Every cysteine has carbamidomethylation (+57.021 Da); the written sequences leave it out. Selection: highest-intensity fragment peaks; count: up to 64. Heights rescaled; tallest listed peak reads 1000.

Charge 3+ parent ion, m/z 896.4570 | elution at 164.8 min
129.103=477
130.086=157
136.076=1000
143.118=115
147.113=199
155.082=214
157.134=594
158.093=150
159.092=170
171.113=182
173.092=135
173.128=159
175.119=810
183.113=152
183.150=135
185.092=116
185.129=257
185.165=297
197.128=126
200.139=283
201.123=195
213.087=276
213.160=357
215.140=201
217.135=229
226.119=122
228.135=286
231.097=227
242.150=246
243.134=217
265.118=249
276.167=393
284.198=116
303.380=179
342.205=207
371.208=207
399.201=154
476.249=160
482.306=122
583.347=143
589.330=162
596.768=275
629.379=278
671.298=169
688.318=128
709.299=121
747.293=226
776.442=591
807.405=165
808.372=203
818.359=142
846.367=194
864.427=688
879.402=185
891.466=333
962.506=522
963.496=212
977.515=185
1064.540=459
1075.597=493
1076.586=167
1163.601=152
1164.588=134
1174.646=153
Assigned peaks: 175.119 [y(1)], 629.379 [y(6)], 776.442 [y(7)], 891.466 [y(8)], 962.506 [y(9)], 1075.597 [y(10)], 1174.646 [y(11)], 213.160 [b(2)], 342.205 [b(3)], 583.347 [b(6)], 158.093 [y(1)-NH3], 1164.588 [y(23)-H2O++], 185.165 [a(2)], 226.119 [int(APG)], 242.150 [int(LAG)], 284.198 [int(VLA)], 399.201 [int(PGPF)]
Candidate sequences:
1. VLELAGLAPGPFCGMVLADFGAQVVR: 0.90
Monoisotopic mass: 2686.3975 Da; Intensity explained: 31%; Source protein: Alpha-methylacyl-CoA racemase (SLC45A2, A0ABI7Y157); Residues: 8-33; Organism: Felis catus
Probably mixed in: AIPDMLHDVATETEVSLGSMLAETR, 3+, precursor 896.12. Ions: 185.129 [b(2)], 276.167 [y(2)], 476.249 [y(4)], 589.330 [y(5)], 807.405 [y(7)], 864.427 [y(8)], 977.515 [y(9)], 1064.540 [y(10)]

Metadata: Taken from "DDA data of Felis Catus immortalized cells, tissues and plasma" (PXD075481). This sample is of Felis catus origin. Sample conditions: material: brain tissue; health: healthy. Peptides were produced with trypsin as the protease. Instrument: Q Exactive HF, HCD.